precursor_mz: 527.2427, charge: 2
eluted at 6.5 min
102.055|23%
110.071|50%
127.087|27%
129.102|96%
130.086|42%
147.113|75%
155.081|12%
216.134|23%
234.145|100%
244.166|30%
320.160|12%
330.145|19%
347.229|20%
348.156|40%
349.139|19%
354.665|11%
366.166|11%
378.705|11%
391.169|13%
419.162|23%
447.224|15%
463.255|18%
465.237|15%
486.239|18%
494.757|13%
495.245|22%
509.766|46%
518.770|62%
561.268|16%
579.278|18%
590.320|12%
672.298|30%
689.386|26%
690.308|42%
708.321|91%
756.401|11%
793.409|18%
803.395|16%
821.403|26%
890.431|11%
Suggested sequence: HKEM(+15.99)PFPK and an aluminium ion in place of three protons (+23.958 Da), position not fixed by the fragments
Match confidence: outside chance
Labelled peaks: y1-H2O (129.102) | y1 (147.113) | imm. H (110.071) | y1-NH3 (130.086) | y2 (244.166) | b3 (419.162) | precursor-CH4SO++ (495.245) | a3 (391.169)

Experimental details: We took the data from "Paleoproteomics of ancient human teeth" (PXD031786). The sample under study is from Homo sapiens. Experimental condition: material: ancient tooth. The proteins were cleaved with trypsin. MS instrument: Orbitrap Exploris 480.